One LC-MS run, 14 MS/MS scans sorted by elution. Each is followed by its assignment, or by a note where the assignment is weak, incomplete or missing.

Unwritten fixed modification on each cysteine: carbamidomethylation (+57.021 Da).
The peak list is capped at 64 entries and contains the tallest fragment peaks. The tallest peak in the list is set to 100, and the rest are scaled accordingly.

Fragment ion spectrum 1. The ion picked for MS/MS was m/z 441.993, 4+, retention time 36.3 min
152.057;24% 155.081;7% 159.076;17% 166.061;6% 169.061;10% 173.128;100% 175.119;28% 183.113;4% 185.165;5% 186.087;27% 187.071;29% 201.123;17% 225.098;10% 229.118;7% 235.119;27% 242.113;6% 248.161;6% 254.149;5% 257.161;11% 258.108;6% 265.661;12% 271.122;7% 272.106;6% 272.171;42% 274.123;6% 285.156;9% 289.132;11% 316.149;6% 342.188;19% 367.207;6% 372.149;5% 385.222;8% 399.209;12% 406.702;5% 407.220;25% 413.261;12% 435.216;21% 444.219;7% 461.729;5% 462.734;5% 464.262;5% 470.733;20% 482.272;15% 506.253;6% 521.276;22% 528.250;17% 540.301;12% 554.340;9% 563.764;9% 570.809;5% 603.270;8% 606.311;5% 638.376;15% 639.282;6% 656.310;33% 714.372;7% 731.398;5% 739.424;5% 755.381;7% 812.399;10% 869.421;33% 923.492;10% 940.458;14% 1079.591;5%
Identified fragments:
| m/z | ion |
|---|---|
| 248.161 | y2 |
| 385.222 | y3 |
| 482.272 | y4 |
| 923.492 | y9 |
| 606.311 | y11++ |
| 342.188 | b3 |
| 554.340 | b5 |
| 714.372 | b6 |
| 367.207 | y3-H2O |
| 464.262 | y4-H2O |
Peptide: RGQVLCKPGSVTPHTK
Assignment confidence: probable, 90%
Other candidates: nothing close
Modifications: only the fixed ones
Matched intensity: 10%
Source protein: Elongation factor Tu (tuf1, Q5LMR5)
Protein positions: 286-301
Residues the ladder does not order: R1-Q3, V4-L5, P8-T12, T15-K16

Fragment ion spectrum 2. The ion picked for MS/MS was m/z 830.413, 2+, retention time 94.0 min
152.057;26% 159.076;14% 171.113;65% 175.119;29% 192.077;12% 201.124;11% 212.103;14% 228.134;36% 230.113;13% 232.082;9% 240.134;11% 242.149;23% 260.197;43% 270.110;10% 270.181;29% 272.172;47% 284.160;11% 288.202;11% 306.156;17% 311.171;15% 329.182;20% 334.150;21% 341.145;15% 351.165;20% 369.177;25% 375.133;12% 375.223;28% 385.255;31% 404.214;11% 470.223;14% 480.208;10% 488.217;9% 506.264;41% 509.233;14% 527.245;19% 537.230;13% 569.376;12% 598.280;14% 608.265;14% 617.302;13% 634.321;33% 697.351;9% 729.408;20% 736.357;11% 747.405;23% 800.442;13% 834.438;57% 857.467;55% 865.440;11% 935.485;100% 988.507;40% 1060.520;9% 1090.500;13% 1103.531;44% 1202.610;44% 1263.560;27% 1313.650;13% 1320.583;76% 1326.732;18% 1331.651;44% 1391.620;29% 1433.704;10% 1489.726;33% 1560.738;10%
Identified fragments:
| m/z | ion |
|---|---|
| 260.197 | y2 |
| 375.223 | y3 |
| 506.264 | y4 |
| 634.321 | y5 |
| 747.405 | y6 |
| 834.438 | y7 |
| 935.485 | y8 |
| 1202.610 | y11 |
| 1331.651 | y12 |
| 1489.726 | y14 |
| 171.113 | b2 |
| 228.134 | b3 |
| 329.182 | b4 |
| 617.302 | y5-NH3 |
| 1313.650 | y12-H2O |
| 736.357 | y14-H2O++ |
| 311.171 | b4-H2O |
| 537.230 | b6-H2O |
| 159.076 | internal GT |
| 201.124 | internal SL |
| 212.103 | internal AGT-H2O |
| 230.113 | internal AGT |
| 242.149 | internal LQ |
| 369.177 | internal N[-17.0265]GIT |
| 375.133 | internal QMD |
| 488.217 | internal LQMD |
Peptide: VAGTEN[-17.0265]GITSLQMDIK
Assignment confidence: likely, 75%
Other candidates: nothing close

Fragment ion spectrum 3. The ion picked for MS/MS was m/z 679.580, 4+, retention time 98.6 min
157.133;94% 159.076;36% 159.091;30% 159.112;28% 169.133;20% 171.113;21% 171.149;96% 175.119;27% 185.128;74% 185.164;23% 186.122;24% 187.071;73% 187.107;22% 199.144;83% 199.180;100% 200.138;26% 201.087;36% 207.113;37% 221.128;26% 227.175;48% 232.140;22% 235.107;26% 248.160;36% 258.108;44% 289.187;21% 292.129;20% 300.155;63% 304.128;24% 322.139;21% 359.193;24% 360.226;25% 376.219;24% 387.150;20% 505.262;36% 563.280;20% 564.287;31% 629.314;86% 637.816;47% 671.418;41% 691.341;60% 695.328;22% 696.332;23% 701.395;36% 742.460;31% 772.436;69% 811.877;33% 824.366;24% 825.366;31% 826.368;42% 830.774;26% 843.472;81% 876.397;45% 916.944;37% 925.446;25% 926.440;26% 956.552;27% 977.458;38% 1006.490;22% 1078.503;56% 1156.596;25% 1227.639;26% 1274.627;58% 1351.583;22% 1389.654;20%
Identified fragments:
| m/z | ion |
|---|---|
| 248.160 | y2 |
| 376.219 | y3 |
| 505.262 | y4 |
| 691.341 | y5 |
| 1351.583 | y11 |
| 876.397 | y16++ |
| 199.144 | b2 |
| 359.193 | y3-NH3 |
| 824.366 | y15-NH3++ |
| 171.149 | a2 |
| 159.091 | immonium W |
Peptide: VVVSTYQSVSGAGKDGMDELWEQTK as its M+1 isotope
Assignment confidence: probable, 90%
Other candidates: nothing close
Modifications: none
Matched intensity: 20%
Source protein: Aspartate-semialdehyde dehydrogenase (asd, Q5LM52)
Protein positions: 151-175
Residues the ladder does not order: V3-V9, S10-K14, D15-L20, T24-K25

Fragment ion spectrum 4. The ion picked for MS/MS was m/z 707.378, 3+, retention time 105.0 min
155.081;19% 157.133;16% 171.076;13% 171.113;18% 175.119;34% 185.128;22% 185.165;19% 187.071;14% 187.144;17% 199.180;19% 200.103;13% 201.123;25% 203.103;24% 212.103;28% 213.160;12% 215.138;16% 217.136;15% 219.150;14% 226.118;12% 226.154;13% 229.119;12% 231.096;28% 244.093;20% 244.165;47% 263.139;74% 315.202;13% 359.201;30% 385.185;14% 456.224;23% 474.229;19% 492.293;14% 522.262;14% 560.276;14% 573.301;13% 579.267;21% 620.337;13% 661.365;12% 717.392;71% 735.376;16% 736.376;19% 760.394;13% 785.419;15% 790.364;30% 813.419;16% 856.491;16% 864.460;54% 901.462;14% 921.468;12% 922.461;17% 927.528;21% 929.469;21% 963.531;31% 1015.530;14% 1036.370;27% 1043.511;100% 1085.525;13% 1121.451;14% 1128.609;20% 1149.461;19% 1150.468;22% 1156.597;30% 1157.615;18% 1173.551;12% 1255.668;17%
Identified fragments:
| m/z | ion |
|---|---|
| 244.165 | y2 |
| 315.202 | y3 |
| 620.337 | y6 |
| 717.392 | y7 |
| 359.201 | y7++ |
| 864.460 | y8 |
| 963.531 | y9 |
| 231.096 | b2 |
| 785.419 | b7 |
| 929.469 | b9 |
| 1043.511 | b10 |
| 522.262 | b10++ |
| 1156.597 | b11 |
| 1255.668 | b12 |
| 226.154 | y2-H2O |
| 203.103 | a2 |
Peptide: TEAVRDLSGNIVFPGFTAPK as its M+1 isotope
Assignment confidence: confident, 99%
Other candidates: nothing close
Modifications: none
Matched intensity: 37%
Source protein: Xylulose kinase (xylB, Q5LV47)
Protein positions: 113-132
Residues the ladder does not order: T1-E2, A3-L7, S8-G9, G15-T17, P19-K20

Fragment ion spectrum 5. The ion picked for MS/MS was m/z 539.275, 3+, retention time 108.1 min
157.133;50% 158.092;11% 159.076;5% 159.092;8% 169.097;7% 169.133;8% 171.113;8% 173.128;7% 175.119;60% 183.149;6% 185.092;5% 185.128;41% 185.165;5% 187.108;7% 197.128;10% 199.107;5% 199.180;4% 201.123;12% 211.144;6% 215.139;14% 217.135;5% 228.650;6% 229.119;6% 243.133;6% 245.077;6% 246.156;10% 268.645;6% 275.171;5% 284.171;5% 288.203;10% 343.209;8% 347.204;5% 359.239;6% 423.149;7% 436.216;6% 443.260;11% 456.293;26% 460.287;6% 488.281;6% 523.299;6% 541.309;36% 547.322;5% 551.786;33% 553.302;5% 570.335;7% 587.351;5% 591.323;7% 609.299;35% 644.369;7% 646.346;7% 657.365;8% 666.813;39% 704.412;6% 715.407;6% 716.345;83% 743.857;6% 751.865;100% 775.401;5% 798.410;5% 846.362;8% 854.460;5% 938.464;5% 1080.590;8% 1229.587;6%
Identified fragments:
| m/z | ion |
|---|---|
| 175.119 | y1 |
| 246.156 | y2 |
| 359.239 | y3 |
| 456.293 | y4 |
| 228.650 | y4++ |
| 570.335 | y5 |
| 657.365 | y6 |
| 1080.590 | y9 |
| 609.299 | y10++ |
| 666.813 | y11++ |
| 716.345 | y12++ |
| 751.865 | y13++ |
| 185.128 | b2 |
| 846.362 | b7 |
| 158.092 | y1-NH3 |
| 157.133 | a2 |
| 171.113 | internal AV |
| 173.128 | internal LS-CO |
| 183.149 | internal PI-CO |
| 201.123 | internal LS |
| 211.144 | internal PI |
| 423.149 | internal AVDD[+21.9819] |
Peptide: IAVDDFYLSNPIAR plus a sodium ion in place of a proton (+21.982 Da), site not determined
Assignment confidence: probable, 90%
Other candidates: nothing close
Source protein: NADH-quinone oxidoreductase (nuoG, Q5LPS5)
Protein positions: 638-651

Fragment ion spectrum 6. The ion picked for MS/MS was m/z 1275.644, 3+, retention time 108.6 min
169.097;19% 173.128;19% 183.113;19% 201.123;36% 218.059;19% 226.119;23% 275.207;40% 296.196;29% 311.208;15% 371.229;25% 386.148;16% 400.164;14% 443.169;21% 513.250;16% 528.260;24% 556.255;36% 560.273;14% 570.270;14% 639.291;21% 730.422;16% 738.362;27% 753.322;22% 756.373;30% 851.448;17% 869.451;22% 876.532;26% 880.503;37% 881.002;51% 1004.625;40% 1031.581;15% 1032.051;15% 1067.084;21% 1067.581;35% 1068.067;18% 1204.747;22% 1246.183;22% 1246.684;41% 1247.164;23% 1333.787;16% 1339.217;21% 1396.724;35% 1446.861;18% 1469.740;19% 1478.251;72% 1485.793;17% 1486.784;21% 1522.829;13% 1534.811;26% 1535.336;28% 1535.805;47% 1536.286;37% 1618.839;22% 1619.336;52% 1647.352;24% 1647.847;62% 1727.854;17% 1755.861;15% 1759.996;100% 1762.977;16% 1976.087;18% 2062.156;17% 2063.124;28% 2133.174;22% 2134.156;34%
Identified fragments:
| m/z | ion |
|---|---|
| 275.207 | y2 |
| 876.532 | y7 |
| 1004.625 | y8 |
| 1204.747 | y10 |
| 1333.787 | y11 |
| 1446.861 | y12 |
| 1759.996 | y15 |
| 880.503 | y15++ |
| 2133.174 | y19 |
| 1067.084 | y19++ |
| 1246.183 | y23++ |
| 1339.217 | y25++ |
| 1396.724 | y26++ |
| 1478.251 | y27++ |
| 1534.811 | y28++ |
| 1618.839 | y30++ |
| 1647.352 | y31++ |
| 1755.861 | y33++ |
| 201.123 | b2 |
| 371.229 | b4 |
| 756.373 | b8 |
| 869.451 | b9 |
| 1469.740 | y27-NH3++ |
| 183.113 | b2-H2O |
| 296.196 | b3-H2O |
| 513.250 | b5-H2O |
| 570.270 | b6-H2O |
| 738.362 | b8-H2O |
| 851.448 | b9-H2O |
| 173.128 | a2 |
| 169.097 | internal PA |
| 218.059 | internal GC |
| 226.119 | internal QP |
| 386.148 | internal CGPA |
| 560.273 | internal PAIYD |
| 881.002 | y15++ isotope |
| 1067.581 | y19++ isotope |
| 1246.684 | y23++ isotope |
| 1619.336 | y30++ isotope |
| 1647.847 | y31++ isotope |
Peptide: VTIGCGPAIYDADASTVASSQPSELETVKNNFLIKK as its M+1 isotope
Assignment confidence: probable, 90%
Other candidates: nothing close
Modifications: only the fixed ones
Matched intensity: 69%
Source protein: DUF2853 family protein (SPO3859, Q5LLR2)
Protein positions: 31-66
Residues the ladder does not order: V1-T2, P7-A8, A12-D13, A14-V17, A18-Q21, P22-E24, T27-V28, N30-I34

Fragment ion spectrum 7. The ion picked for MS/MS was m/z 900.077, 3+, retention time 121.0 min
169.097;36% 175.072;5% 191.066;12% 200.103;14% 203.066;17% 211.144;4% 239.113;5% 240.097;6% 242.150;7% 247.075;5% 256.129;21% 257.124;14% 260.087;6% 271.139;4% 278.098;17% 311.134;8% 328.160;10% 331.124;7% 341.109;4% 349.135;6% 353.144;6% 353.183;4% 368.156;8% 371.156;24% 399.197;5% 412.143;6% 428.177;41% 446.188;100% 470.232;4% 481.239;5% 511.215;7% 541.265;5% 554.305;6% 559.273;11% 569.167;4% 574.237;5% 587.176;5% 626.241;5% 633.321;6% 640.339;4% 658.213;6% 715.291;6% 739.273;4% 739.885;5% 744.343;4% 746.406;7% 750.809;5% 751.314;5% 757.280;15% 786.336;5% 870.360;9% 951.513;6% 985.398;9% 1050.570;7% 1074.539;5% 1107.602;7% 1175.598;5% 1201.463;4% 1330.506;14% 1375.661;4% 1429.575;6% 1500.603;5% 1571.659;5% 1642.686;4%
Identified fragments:
| m/z | ion |
|---|---|
| 191.066 | y2 |
| 278.098 | y3 |
| 349.135 | y4 |
| 446.188 | y5 |
| 559.273 | y6 |
| 247.075 | b2 |
| 587.176 | b6 |
| 658.213 | b7 |
| 757.280 | b8 |
| 870.360 | b9 |
| 985.398 | b10 |
| 1201.463 | b12 |
| 1330.506 | b13 |
| 1429.575 | b14 |
| 1500.603 | b15 |
| 1571.659 | b16 |
| 1642.686 | b17 |
| 260.087 | y3-H2O |
| 331.124 | y4-H2O |
| 428.177 | y5-H2O |
| 541.265 | y6-H2O |
| 569.167 | b6-H2O |
| 739.273 | b8-H2O |
| 169.097 | internal PA |
| 175.072 | internal DS-CO |
| 200.103 | internal AQ |
| 203.066 | internal DS |
| 211.144 | internal LP |
| 242.150 | internal VAA |
| 256.129 | internal PAS |
| 257.124 | internal QQ |
| 271.139 | internal AAQ |
| 328.160 | internal AQQ |
| 341.109 | internal DAN[-17.0265]G |
| 371.156 | internal PASD |
| 399.197 | internal AAQQ |
Peptide: MDAN[-17.0265]GDAVLDSEEVAAAQQAGLLPASDG
Assignment confidence: likely, 70%
Other candidates: nothing close

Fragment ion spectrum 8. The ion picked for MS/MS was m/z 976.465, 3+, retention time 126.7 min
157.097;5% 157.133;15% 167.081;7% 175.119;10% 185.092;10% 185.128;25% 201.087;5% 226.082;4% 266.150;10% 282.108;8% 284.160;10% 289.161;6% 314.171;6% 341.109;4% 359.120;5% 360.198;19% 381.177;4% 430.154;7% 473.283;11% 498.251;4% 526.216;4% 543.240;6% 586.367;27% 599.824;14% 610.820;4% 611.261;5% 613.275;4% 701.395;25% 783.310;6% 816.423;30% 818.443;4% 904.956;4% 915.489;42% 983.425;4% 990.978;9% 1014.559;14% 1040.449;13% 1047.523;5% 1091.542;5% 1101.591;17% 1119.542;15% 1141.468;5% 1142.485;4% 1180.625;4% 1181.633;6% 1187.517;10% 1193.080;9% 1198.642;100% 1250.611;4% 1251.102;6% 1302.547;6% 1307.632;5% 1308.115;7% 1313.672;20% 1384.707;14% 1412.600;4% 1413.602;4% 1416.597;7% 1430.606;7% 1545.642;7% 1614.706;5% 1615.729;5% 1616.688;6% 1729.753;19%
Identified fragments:
| m/z | ion |
|---|---|
| 175.119 | y1 |
| 289.161 | y2 |
| 360.198 | y3 |
| 473.283 | y4 |
| 586.367 | y5 |
| 701.395 | y6 |
| 816.423 | y7 |
| 915.489 | y8 |
| 1014.559 | y9 |
| 1101.591 | y10 |
| 1198.642 | y11 |
| 599.824 | y11++ |
| 1313.672 | y12 |
| 1384.707 | y13 |
| 990.978 | y19++ |
| 1047.523 | y20++ |
| 1119.542 | y22++ |
| 1193.080 | y23++ |
| 185.128 | b2 |
| 314.171 | b3 |
| 543.240 | b5 |
| 1141.468 | b11 |
| 1430.606 | b14 |
| 1729.753 | b17 |
| 1180.625 | y11-H2O |
| 526.216 | b5-NH3 |
| 1412.600 | b14-H2O |
| 157.133 | a2 |
| 157.097 | internal PS-CO |
| 167.081 | internal PS-H2O |
| 185.092 | internal PS |
| 201.087 | internal AE |
| 266.150 | internal PSV-H2O |
| 284.160 | internal PSV |
| 341.109 | internal END-H2O |
| 359.120 | internal END |
| 430.154 | internal AEND |
| 1413.602 | b14-H2O isotope |
Peptide: IAENDFGSLGDTSTLADPSVVDDLIANR and a sodium ion in place of a proton (+21.982 Da), position not fixed by the fragments
Assignment confidence: probable, 90%
Other candidates: nothing close
Source protein: Acetyl-coenzyme A synthetase (acs, Q5LSF5)
Protein positions: 624-651

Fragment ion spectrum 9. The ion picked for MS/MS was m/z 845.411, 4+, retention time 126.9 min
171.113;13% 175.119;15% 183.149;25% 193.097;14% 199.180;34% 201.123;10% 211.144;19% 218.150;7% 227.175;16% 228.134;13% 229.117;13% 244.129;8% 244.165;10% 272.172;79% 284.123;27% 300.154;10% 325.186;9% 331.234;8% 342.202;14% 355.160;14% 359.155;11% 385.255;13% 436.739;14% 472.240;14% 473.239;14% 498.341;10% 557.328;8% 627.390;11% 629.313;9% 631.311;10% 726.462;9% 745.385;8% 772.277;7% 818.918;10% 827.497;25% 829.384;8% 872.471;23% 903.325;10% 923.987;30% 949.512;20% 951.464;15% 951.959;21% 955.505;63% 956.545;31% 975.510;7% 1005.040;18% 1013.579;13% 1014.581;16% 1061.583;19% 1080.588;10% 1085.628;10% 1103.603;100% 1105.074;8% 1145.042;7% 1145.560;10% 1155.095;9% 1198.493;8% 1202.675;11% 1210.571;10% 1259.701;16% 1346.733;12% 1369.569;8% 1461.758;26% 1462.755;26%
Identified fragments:
| m/z | ion |
|---|---|
| 218.150 | y2 |
| 331.234 | y3 |
| 745.385 | y13++ |
| 818.918 | y14++ |
| 923.987 | y16++ |
| 903.325 | b9 |
| 1369.569 | b14 |
| 201.123 | y2-NH3 |
| 193.097 | a2 |
Peptide: GYGSVGNDMPINAAYPLFDSAIPQREFDLAK with a sodium ion in place of a proton (+21.982 Da) (unlocalised)
Assignment confidence: possible, 40%
Other candidates: nothing close

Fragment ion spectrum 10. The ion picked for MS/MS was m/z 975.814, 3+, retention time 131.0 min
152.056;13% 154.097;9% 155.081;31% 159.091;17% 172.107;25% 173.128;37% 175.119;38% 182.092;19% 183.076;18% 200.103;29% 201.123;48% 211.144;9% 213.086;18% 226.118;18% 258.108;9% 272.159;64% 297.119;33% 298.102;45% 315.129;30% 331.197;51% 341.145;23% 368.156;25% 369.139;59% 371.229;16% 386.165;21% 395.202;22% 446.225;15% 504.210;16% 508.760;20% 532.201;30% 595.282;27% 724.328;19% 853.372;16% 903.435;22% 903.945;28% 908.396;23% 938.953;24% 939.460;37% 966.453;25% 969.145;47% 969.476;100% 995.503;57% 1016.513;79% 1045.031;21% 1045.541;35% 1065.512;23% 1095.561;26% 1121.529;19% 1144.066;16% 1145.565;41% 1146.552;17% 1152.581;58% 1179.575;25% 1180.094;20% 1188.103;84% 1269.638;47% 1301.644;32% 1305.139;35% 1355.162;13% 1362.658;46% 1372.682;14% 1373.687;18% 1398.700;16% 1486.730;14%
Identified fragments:
| m/z | ion |
|---|---|
| 175.119 | y1 |
| 395.202 | y3 |
| 595.282 | y5 |
| 724.328 | y6 |
| 853.372 | y7 |
| 966.453 | y8 |
| 1065.512 | y9 |
| 903.435 | y17++ |
| 938.953 | y18++ |
| 995.503 | y19++ |
| 1045.031 | y20++ |
| 1095.561 | y21++ |
| 1152.581 | y22++ |
| 1188.103 | y23++ |
| 1269.638 | y24++ |
| 1305.139 | y25++ |
| 1362.658 | y26++ |
| 200.103 | b2 |
| 315.129 | b3 |
| 386.165 | b4 |
| 1144.066 | y22-NH3++ |
| 1179.575 | y23-NH3++ |
| 182.092 | b2-H2O |
| 183.076 | b2-NH3 |
| 297.119 | b3-H2O |
| 298.102 | b3-NH3 |
| 368.156 | b4-H2O |
| 369.139 | b4-NH3 |
| 532.201 | b5-NH3 |
| 172.107 | a2 |
| 969.145 | parent-H2O+++ |
| 969.476 | parent-NH3+++ |
| 173.128 | internal TV-CO |
| 201.123 | internal TV |
| 258.108 | internal ADA |
| 939.460 | y18++ isotope |
| 1045.541 | y20++ isotope |
Peptide: QADAYANTVLAGARGEAAQVLEEAEGYR as its M+2 isotope
Assignment confidence: confident, 99%
Other candidates: nothing close
Modifications: none
Matched intensity: 66%
Source protein: Protein HflK (SPO1329, Q5LTT3)
Protein positions: 279-306
Residues the ladder does not order: Q1-A2, G12-Q19, A24-E25, G26-Y27

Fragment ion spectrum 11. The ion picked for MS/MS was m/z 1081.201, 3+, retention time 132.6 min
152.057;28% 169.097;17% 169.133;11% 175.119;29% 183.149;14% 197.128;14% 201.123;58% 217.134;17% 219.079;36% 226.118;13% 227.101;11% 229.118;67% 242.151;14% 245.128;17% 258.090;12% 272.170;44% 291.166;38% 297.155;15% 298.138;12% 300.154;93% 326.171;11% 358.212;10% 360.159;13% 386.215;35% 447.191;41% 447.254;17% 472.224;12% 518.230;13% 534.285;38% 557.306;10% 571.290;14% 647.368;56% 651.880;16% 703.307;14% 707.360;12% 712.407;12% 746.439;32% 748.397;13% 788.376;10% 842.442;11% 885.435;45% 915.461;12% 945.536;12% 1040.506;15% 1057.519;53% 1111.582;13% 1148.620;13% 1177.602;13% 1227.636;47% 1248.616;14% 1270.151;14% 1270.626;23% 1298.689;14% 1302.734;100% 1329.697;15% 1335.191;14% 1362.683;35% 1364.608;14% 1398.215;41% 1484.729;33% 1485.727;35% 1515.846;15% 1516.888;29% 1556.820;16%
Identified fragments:
| m/z | ion |
|---|---|
| 291.166 | y3 |
| 447.254 | y5 |
| 534.285 | y6 |
| 647.368 | y7 |
| 746.439 | y8 |
| 945.536 | y10 |
| 1302.734 | y13 |
| 651.880 | y13++ |
| 1515.846 | y16 |
| 1148.620 | y24++ |
| 1270.151 | y27++ |
| 1362.683 | y30++ |
| 1398.215 | y31++ |
| 229.118 | b2 |
| 300.154 | b3 |
| 447.191 | b4 |
| 518.230 | b5 |
| 703.307 | b8 |
| 1111.582 | y23-NH3++ |
| 201.123 | a2 |
| 169.133 | internal VP-CO |
| 197.128 | internal VP |
| 217.134 | internal PF-CO |
| 219.079 | internal AM[+15.9949] |
| 245.128 | internal PF |
| 358.212 | internal PFL |
| 557.306 | internal PFLAQ |
Peptide: DLAM[+15.9949]AGGAGQ[+0.9840]GGGAETHEVGGVPFLAQVLSGVSGK
Assignment confidence: unlikely, 25%
Other candidates: nothing close

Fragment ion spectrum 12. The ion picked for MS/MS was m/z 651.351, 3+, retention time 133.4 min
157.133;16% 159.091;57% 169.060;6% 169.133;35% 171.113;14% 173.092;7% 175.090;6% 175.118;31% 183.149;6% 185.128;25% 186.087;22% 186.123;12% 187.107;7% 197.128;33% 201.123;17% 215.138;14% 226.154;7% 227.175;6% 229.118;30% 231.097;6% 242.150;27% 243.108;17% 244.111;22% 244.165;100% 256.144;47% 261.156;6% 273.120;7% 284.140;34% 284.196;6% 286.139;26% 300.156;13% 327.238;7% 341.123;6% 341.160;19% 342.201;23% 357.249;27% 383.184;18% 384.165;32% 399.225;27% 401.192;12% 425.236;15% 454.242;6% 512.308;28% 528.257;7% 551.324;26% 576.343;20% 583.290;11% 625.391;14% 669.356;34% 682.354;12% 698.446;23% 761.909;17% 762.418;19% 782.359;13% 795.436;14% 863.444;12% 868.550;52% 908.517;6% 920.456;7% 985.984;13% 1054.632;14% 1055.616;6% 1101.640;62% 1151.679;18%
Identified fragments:
| m/z | ion |
|---|---|
| 244.165 | y2 |
| 357.249 | y3 |
| 698.446 | y6 |
| 868.550 | y8 |
| 1054.632 | y9 |
| 1151.679 | y10 |
| 576.343 | y10++ |
| 186.087 | b2 |
| 243.108 | b3 |
| 528.257 | b5 |
| 226.154 | y2-H2O |
| 169.060 | b2-NH3 |
| 782.359 | b8-H2O |
| 273.120 | internal SGQ |
| 300.156 | internal GIE |
| 341.160 | internal PWG |
| 342.201 | internal IEV |
| 399.225 | internal GIEV |
| 454.242 | internal PWGI |
| 583.290 | internal PWGIE |
| 682.354 | internal PWGIEV |
| 159.091 | immonium W |
Peptide: ANGWVSGQPWGIEVLLPK as its M+1 isotope
Assignment confidence: confident, 98%
Other candidates: nothing close
Modifications: none
Matched intensity: 39%
Source protein: Peptidoglycan binding domain protein (SPO3488, Q5LMS4)
Protein positions: 249-266
Residues the ladder does not order: A1-N2, W4-V5, S6-Q8, G11-I12, E13-L15, P17-K18

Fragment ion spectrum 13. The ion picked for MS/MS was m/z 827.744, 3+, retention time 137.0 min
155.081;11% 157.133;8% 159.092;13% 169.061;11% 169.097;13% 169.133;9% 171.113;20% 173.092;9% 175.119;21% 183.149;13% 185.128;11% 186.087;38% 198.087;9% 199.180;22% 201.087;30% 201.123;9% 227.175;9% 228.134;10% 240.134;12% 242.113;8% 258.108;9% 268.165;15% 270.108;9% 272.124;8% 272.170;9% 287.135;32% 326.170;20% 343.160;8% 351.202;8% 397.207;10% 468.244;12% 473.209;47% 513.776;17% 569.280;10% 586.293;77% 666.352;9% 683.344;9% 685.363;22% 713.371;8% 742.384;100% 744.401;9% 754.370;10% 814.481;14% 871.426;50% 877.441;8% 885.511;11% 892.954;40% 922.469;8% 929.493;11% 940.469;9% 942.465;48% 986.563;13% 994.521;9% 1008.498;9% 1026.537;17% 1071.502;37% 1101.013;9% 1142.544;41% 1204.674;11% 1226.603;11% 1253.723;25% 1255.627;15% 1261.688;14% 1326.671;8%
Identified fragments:
| m/z | ion |
|---|---|
| 175.119 | y1 |
| 473.209 | y5 |
| 586.293 | y6 |
| 685.363 | y7 |
| 742.384 | y8 |
| 871.426 | y9 |
| 942.465 | y10 |
| 1071.502 | y11 |
| 1142.544 | y12 |
| 1255.627 | y13 |
| 1326.671 | y14 |
| 186.087 | b2 |
| 287.135 | b3 |
| 754.370 | b8 |
| 940.469 | b10 |
| 1226.603 | b13 |
| 169.061 | b2-NH3 |
| 270.108 | b3-NH3 |
| 922.469 | b10-H2O |
| 157.133 | internal AI-CO |
| 173.092 | internal AE-CO |
| 185.128 | internal AI |
| 201.087 | internal AE |
| 228.134 | internal VQ |
| 258.108 | internal DAA |
| 272.124 | internal AEA |
| 326.170 | internal PLD |
| 397.207 | internal PLDA |
| 468.244 | internal PLDAA |
Peptide: GQTPLDAASVQSAIAEAEGVLN[-17.0265]GSGR
Assignment confidence: likely, 70%
Other candidates: nothing close

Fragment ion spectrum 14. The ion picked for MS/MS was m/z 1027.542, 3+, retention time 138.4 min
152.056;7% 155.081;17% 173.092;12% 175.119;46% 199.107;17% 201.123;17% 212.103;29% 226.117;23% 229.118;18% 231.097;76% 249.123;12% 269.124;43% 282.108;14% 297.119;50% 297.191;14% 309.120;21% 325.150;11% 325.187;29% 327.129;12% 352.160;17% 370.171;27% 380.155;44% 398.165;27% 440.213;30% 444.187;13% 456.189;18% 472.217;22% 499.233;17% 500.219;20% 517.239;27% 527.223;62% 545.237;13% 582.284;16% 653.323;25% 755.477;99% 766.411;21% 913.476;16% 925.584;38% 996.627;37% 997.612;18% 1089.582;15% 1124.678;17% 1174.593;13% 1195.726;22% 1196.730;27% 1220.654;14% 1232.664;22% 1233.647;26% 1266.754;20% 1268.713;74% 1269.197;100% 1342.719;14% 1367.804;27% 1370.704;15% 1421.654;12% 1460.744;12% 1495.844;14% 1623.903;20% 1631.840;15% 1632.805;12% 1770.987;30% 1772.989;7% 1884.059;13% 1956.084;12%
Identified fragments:
| m/z | ion |
|---|---|
| 175.119 | y1 |
| 755.477 | y6 |
| 925.584 | y8 |
| 996.627 | y9 |
| 1124.678 | y10 |
| 1195.726 | y11 |
| 1266.754 | y12 |
| 1367.804 | y13 |
| 1495.844 | y14 |
| 1623.903 | y15 |
| 1770.987 | y16 |
| 1884.059 | y17 |
| 1268.713 | y25++ |
| 173.092 | b2 |
| 327.129 | b4 |
| 398.165 | b5 |
| 545.237 | b6 |
| 155.081 | b2-H2O |
| 309.120 | b4-H2O |
| 380.155 | b5-H2O |
| 527.223 | b6-H2O |
| 370.171 | a5 |
| 517.239 | a6 |
| 226.117 | internal PGA |
| 297.119 | internal AD[-18.0106]GA |
| 325.187 | internal PGAV |
| 440.213 | internal PGAVD |
| 1196.730 | y11 isotope |
Peptide: TAD[-18.0106]GAFPGAVDAAALFQQTAAQAGIPLEIKR
Assignment confidence: likely, 80%
Other candidates: T[-18.0106]ADGAFPGAVDAAALFQQTAAQAGIPLEIKR, unlikely, 5%
The doubt is over which residue is modified.
Source protein: Peptide/nickel/opine uptake family ABC transporter, periplasmic substrate-binding protein (SPO2995, Q5LP55)
Protein positions: 405-435

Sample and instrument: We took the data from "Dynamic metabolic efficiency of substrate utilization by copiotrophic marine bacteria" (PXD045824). Species listed for the study: Alteromonas macleodii and Ruegeria pomeroyi DSS-3. Sample conditions: strain: DSS-3; material: cells; medium: glucose + acetate. Peptides were generated by digestion with trypsin. These spectra were measured on Orbitrap Fusion.